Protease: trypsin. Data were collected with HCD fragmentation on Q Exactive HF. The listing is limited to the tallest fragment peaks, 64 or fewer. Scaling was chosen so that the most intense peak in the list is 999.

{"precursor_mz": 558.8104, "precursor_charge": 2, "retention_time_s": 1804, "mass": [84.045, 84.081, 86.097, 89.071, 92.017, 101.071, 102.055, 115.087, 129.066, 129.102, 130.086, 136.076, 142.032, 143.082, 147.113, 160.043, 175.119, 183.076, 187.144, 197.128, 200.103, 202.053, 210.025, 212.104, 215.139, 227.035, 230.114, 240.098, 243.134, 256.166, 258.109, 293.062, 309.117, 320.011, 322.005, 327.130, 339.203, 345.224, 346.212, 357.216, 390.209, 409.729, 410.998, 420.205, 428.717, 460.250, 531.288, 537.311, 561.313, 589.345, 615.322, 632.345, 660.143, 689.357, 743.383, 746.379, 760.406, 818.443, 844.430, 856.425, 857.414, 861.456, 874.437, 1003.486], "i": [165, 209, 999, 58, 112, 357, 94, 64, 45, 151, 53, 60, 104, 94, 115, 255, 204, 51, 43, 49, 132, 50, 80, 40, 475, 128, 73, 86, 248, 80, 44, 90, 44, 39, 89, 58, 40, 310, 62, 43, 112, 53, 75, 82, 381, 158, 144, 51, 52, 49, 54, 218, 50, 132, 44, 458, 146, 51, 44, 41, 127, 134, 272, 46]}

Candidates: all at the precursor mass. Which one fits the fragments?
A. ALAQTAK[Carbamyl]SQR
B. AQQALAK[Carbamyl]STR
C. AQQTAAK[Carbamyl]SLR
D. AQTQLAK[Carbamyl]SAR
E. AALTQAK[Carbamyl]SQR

E, i.e. AALTQAK[Carbamyl]SQR.

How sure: probable, 90%
Peak identities:
ion	m/z
y1+	175.12
y3+	390.21
y4+	561.31
y5+	632.35
y6+	760.41
y7+	861.46
b2+	143.08
b3+	256.17
b4+	357.22
y5-NH3+	615.32
y6-NH3+	743.38
y7-NH3+	844.43
b4-H2O+	339.20
a2+	115.09
Q-NH3 immonium	84.05
L/I immonium	86.10
Q immonium	101.07